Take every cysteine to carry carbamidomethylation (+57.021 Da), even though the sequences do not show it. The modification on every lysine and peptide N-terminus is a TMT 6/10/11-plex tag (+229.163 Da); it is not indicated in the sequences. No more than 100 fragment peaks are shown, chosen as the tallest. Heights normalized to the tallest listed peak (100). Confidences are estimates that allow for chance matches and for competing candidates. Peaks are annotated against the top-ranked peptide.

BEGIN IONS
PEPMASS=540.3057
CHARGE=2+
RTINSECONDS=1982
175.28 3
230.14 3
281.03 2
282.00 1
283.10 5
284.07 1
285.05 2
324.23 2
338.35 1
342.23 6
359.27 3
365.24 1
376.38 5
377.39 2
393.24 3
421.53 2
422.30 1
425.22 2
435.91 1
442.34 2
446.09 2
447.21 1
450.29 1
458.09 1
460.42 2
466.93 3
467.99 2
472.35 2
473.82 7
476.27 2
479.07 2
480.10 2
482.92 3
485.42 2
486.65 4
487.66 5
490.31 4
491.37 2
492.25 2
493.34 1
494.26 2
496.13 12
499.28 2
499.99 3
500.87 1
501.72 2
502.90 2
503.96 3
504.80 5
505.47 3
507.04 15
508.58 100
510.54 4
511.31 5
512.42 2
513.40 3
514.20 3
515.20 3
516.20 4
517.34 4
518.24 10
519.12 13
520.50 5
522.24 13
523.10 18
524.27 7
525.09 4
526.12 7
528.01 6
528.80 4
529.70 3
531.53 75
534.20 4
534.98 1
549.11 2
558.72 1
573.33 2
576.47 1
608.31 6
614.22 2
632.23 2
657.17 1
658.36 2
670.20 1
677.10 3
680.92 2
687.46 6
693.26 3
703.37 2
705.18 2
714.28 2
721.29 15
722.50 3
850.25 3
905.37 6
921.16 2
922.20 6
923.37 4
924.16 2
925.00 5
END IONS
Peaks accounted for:
m/z 359.27: y3
m/z 393.24: b1
m/z 507.04: b2
m/z 531.53: p-H2O²⁺
m/z 608.31: b3
m/z 703.37: b4-H2O
m/z 721.29: b4
m/z 905.37: b6
Top hit: YNTLPSR
Certainty: strong
Chemical formula: C45[13C]4H79N12[15N]O14
Monoisotopic mass: 1078.5974 Da
Error: -0.5 ppm
Share of listed intensity explained: 24%
Backbone bonds with an ion: 5 of 6
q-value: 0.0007
Species: Homo sapiens

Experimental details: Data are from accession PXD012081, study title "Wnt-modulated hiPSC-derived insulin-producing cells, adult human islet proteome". Material from Homo sapiens was analysed. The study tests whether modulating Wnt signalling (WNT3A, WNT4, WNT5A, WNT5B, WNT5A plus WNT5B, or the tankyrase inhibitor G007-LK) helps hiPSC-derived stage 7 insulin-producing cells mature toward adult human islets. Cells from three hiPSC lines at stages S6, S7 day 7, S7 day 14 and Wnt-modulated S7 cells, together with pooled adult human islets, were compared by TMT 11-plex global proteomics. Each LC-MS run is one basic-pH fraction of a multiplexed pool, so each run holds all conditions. Conditions of this sample: run type: fraction series; material: hiPSC-derived pancreatic endocrine cells and adult pancreatic islets (mixed in TMT pool); extract: basic pH reversed-phase peptide fraction. Proteins were proteolysed with trypsin. The spectra come from Orbitrap Fusion, and fragmentation was by CID. Fragment m/z values are accurate only to about 0.5.